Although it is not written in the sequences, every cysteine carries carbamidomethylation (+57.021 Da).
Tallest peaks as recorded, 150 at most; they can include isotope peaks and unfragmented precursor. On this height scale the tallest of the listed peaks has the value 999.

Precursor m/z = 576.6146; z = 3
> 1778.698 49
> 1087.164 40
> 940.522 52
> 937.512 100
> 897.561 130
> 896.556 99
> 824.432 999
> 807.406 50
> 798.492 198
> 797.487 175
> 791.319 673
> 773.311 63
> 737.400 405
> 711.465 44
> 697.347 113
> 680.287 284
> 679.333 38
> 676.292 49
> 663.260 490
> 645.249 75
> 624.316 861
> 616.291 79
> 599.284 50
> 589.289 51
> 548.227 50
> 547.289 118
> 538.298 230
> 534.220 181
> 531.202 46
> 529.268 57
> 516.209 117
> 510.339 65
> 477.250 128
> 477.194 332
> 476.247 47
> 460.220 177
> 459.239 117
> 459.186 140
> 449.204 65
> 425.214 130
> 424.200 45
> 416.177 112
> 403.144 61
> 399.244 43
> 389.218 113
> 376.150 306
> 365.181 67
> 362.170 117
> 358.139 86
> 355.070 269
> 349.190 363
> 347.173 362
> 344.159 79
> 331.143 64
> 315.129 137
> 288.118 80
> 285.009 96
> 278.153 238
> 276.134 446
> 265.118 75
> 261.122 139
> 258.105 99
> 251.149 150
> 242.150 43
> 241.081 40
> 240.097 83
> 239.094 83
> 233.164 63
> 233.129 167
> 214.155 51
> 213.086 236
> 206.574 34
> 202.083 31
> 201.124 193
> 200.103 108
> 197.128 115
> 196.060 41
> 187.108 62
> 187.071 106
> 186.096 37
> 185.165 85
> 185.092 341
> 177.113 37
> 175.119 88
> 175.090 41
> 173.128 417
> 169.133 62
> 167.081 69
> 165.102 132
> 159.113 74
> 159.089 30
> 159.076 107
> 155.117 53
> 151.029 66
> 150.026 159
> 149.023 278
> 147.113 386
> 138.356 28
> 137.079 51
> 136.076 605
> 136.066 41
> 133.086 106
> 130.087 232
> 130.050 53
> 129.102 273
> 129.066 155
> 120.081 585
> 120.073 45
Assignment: DPYTGEQISLFQAMK (prob. 0.99)
PTMs: none
Chemical formula: C77H118N18O25S
Calculated monoisotopic mass: 1726.8236 Da
Precursor mass error: -1.0 ppm
Share of listed intensity explained: 70%
Backbone bonds with an ion: 13 of 14
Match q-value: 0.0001
Precursor neutral mass: 1726.822 Da
Residues the ladder does not order: D1-P2
Matched peaks: 120.08 = immonium F, 129.10 = y1-H2O, 130.09 = y1-NH3, 136.08 = immonium Y, 137.08 = immonium Y+i, 147.11 = y1, 159.08 = TG internal, 173.13 = IS-CO internal, 185.09 = a2, 186.10 = a2+i, 187.07 = GE internal, 200.10 = QA internal, 201.12 = IS internal, 213.09 = b2, 214.16 = QI-CO internal, 233.13 = PY-CO internal, 242.15 = QI internal, 261.12 = PY internal, 265.12 = YT internal, 276.13 = FQ internal, 278.15 = y2, 288.12 = TGE internal, 315.13 = GEQ internal, 331.14 = QAM internal, 344.16 = PYT-H2O internal, 347.17 = FQA internal, 349.19 = y3, 358.14 = b3-H2O, 362.17 = PYT internal, 376.15 = b3, 389.22 = LFQ internal, 416.18 = TGEQ internal, 449.20 = a4, 459.19 = b4-H2O, 459.24 = y4-H2O, 460.22 = y4-NH3, 476.25 = SLFQ internal, 477.19 = b4, 477.25 = y4, 516.21 = b5-H2O, 534.22 = b5, 624.32 = y5, 645.25 = b6-H2O, 663.26 = b6, 676.29 = PYTGEQ internal, 737.40 = y6, 773.31 = b7-H2O, 791.32 = b7, 807.41 = y7-NH3, 824.43 = y7, 937.51 = y8

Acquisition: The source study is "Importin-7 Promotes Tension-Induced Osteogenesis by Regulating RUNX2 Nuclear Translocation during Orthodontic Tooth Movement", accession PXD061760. The sample was sourced from Rattus norvegicus. The sample: material: bone marrow mesenchymal stem cells (lysate); pull-down: IgG control; extract: immunoprecipitate. Proteins were digested with trypsin. Which instrument? Q Exactive. The software merged each recognised isotope cluster into one peak at charge 1.